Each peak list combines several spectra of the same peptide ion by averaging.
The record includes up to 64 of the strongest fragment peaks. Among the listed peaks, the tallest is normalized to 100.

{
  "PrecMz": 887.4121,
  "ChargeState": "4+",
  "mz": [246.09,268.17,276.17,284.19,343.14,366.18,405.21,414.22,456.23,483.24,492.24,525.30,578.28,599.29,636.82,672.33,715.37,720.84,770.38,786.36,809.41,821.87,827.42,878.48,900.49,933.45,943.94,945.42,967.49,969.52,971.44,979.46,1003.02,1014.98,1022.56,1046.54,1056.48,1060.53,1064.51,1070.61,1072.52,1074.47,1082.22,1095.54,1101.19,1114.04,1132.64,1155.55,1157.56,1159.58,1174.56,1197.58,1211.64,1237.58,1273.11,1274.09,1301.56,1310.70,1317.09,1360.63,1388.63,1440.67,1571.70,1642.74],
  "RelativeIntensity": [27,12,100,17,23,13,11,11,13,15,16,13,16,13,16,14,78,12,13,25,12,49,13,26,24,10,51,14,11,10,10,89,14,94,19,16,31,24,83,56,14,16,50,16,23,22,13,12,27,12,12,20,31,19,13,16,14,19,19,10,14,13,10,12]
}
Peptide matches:
1. N[Deamidated]MPIGSGLGSSAC[Carbamidomethyl]SVVAALMAMNEHC[Carbamidomethyl]GKPLNDTR, 99%
Modified residues: deamidation on N1, carbamidomethylation on C13 and carbamidomethylation on C26
Elemental formula: C144H240N44O50S5
Explained intensity: 54%
Cleavages seen: 16 of 33
Order not fixed by the main ion series: N1-L8, G9-A12, L19-M20, N23-E24, G27-K28, P29-D32, T33-R34
Ions assigned:
246.09: internal MN
268.17: internal PIG
276.17: y2
525.30: internal PIGSGL
599.29: y10²⁺
715.37: y6
720.84: y12²⁺
786.36: y13²⁺
821.87: y14²⁺
900.49: y8
943.94: y16²⁺
979.46: y17²⁺
1014.98: y18²⁺
1060.53: y9
1064.51: y19²⁺
1114.04: y20²⁺
1157.56: y21²⁺
1197.58: y10
1237.58: y22²⁺
1388.63: y26²⁺
1440.67: y12
1571.70: y13
1642.74: y14

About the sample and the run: Species of origin: Escherichia coli. Fragmentation by HCD.